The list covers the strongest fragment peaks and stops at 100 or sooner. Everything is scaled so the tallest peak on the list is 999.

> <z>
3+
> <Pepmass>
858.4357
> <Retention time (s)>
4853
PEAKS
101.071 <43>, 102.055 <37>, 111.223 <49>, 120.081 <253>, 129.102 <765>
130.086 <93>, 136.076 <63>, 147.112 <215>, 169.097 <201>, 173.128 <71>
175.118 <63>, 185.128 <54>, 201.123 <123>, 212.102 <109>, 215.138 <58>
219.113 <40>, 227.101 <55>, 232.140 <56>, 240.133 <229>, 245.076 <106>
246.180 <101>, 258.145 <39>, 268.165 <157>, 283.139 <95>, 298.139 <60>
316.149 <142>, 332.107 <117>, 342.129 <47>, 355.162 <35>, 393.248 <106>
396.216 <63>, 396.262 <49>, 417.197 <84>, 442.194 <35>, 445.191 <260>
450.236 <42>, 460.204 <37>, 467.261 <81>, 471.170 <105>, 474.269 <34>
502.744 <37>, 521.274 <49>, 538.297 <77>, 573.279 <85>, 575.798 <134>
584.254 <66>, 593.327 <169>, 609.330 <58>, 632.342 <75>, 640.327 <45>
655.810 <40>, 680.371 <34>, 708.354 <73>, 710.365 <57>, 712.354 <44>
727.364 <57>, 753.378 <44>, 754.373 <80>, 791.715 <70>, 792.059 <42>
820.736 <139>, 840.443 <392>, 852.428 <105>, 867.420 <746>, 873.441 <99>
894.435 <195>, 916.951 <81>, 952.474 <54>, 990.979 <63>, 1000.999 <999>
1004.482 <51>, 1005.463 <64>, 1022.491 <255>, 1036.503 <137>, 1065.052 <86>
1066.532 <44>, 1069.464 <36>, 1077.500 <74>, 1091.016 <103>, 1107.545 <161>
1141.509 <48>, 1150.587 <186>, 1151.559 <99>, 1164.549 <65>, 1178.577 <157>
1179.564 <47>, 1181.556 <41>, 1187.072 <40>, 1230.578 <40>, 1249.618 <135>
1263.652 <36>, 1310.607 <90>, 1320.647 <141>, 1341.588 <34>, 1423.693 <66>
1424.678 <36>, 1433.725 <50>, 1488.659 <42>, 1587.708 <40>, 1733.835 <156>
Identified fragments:
101.071  imm(Q)
102.055  imm(E)
120.081  imm(F)
129.102  y1-H2O
130.086  y1-NH3
147.112  y1
169.097  PA internal
173.128  a2
201.123  b2
227.101  PE internal
240.133  EK-H2O internal
245.076  DE internal
246.180  y2
258.145  EK internal
268.165  PAV internal
298.139  b3-H2O
316.149  b3
332.107  SDE internal
342.129  PED internal
393.248  y3
396.262  KPAV internal
417.197  a4
445.191  b4
460.204  SDEK internal
471.170  PEDE internal
502.744  y8-H2O++
575.798  y9++
584.254  PEDEI internal
593.327  y5
632.342  y10++
655.810  b12++
708.354  y6
712.354  b13++
753.378  y19+++
754.373  y12++
820.736  y21+++
840.443  b8
852.428  precursor-H2O+++
867.420  y14++
894.435  y7
916.951  y15++
952.474  y16++
990.979  b17++
1000.999  y17++
1004.482  y8-H2O
1005.463  y8-NH3
1022.491  y8
1065.052  y18++
1066.532  b10
1091.016  b19++
1150.587  y9
1164.549  b20++
1178.577  y20-NH3++
1181.556  b11
1187.072  y20++
1310.607  b12
1423.693  b13
1733.835  y14
Assignment: ISDEKPAVPEDEIKQWDAEFVK
Confidence: 90%
PTMs: none
Formula: C116H177N27O39
Calculated monoisotopic mass: 2572.2697 Da
Precursor mass error: +6.0 ppm
Intensity explained: 76%
Cleavages seen: 19 of 21
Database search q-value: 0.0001
From protein: SKP1 component dimerisation domain-containing protein (AXG93_4874s1110, A0A176WES8)
Neutral mass: 2572.285 Da
Residues the ladder does not order: P9-E10, A18-E19

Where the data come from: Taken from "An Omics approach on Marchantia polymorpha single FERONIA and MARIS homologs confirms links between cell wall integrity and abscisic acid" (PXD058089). The specimen is from Marchantia polymorpha. Experimental condition: run type: fraction series; material: thallus with rhizoids; pooled conditions: Tak-1, Tak-2, Mpfer-1, Mpmri-1; extract: strong cation exchange fractionation; fraction: SCX fraction 7. Proteins were proteolysed with trypsin. Fragmentation was carried out by HCD, with Q Exactive Plus as the instrument.